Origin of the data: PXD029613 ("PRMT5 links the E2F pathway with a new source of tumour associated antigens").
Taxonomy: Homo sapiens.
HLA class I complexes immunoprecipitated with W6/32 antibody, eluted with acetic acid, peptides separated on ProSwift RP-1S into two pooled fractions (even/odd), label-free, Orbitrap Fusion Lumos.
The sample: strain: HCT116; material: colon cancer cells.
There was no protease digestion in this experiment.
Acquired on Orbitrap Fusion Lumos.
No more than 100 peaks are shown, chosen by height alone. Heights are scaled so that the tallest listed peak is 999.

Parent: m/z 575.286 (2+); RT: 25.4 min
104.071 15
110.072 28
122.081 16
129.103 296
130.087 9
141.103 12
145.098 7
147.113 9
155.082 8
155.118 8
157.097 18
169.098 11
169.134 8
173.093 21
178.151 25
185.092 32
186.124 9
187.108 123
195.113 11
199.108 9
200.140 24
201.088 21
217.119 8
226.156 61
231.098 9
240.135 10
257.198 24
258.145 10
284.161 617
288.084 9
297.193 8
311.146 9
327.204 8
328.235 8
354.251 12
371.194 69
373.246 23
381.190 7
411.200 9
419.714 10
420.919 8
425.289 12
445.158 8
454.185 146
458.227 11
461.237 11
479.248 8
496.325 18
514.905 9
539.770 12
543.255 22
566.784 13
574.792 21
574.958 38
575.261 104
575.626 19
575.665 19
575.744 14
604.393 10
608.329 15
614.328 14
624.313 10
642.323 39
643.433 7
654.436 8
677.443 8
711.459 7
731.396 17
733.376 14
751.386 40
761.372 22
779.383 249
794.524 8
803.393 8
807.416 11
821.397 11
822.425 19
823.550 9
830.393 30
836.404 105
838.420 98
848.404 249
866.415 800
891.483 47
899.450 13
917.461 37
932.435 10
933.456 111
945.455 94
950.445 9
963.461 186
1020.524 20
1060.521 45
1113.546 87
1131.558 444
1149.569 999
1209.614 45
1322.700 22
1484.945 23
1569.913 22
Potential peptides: {"EEQRVHSPPA": "99%"}
Mods: none
Formula: C48H76N16O17
Calculated monoisotopic mass: 1148.5574 Da
From protein: Mini-chromosome maintenance complex-binding protein (MCMBP, Q9BTE3)
Species: Homo sapiens
Stretches of unproven order: Q3-R4
Annotation: 110.072 (H immonium), 157.097 (int SP-CO), 169.098 (y2-H2O), 185.092 (int SP), 187.108 (y2), 195.113 (int PP), 231.098 (a2), 284.161 (y3), 371.194 (y4), 381.190 (b6-H2O^2), 543.255 (b4), 614.328 (a5), 624.313 (b5-H2O), 642.323 (b5), 751.386 (a6), 761.372 (b6-H2O), 779.383 (b6), 838.420 (a7), 848.404 (b7-H2O), 866.415 (b7), 891.483 (y8), 945.455 (b8-H2O), 963.461 (b8), 1020.524 (y9), 1060.521 (b9), 1149.569 (precursor)